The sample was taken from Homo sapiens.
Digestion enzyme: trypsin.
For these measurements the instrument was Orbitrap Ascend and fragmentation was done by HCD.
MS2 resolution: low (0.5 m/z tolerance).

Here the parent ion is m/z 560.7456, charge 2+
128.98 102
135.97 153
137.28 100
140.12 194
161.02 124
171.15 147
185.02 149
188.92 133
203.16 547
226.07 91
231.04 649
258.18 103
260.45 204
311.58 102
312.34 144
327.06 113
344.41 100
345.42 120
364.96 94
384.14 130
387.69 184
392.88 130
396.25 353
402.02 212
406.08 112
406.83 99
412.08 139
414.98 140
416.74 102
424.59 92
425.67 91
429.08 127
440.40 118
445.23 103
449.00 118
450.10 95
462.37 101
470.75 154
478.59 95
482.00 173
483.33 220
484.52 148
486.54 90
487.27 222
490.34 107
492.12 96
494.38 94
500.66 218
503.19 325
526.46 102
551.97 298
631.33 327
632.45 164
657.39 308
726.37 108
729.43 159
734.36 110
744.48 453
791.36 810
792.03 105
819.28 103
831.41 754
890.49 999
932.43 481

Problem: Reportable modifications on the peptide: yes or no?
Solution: Yes, namely carbamidomethylation on C4, carbamidomethylation on C7 and a heavy SILAC label on K9.

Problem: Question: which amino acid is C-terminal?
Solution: K (lysine).

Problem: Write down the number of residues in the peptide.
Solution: 9 amino acid residues.

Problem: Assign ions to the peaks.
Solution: 890.49 y7; 791.36 y6; 231.04 b2; 203.16 a2; 396.25 y6(2+); 631.33 y5; 503.19 y4; 551.97 parent-18(2+); 632.45 y5 isotope; 384.14 y3-18

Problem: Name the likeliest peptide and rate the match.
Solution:
#1 TEVC[+57.0215]QTC[+57.0215]SK[+8.0142]: confident, 98%

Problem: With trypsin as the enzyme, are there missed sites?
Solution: No missed sites.

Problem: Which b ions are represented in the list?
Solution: b2.

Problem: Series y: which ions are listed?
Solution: y4, y5, y6 and y7.